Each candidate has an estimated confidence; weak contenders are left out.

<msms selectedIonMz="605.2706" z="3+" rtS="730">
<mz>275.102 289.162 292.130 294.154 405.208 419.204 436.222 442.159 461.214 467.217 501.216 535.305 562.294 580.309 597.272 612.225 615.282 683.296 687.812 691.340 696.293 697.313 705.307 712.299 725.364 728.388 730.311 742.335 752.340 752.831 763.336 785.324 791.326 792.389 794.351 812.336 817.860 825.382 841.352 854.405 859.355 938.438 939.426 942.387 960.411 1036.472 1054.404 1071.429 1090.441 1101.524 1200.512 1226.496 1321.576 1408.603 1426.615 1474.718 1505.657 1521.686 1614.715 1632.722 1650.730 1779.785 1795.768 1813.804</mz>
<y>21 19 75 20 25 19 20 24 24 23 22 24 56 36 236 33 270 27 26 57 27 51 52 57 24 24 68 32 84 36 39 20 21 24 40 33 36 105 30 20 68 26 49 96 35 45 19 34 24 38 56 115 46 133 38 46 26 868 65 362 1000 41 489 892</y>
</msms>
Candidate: no reliable match
Precursor neutral mass: 1812.790 Da

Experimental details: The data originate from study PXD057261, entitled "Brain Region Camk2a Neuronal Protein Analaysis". Taxon: Mus musculus. Camk2a+ excitatory neurons in mice were labelled in vivo with a cell-type-specific BONCAT tool (mutant PheRS expressed under Camk2a-Cre), brain regions were dissected, and labelled nascent proteins were enriched and analysed by LC-MS. These runs compare cortex from a BONCAT transgenic mouse with a wild-type background control to identify labelled neuronal proteins. The sample: extract: BONCAT-labelled protein enrichment (DBCO beads). Protein cleavage by trypsin. Instrument: timsTOF Pro.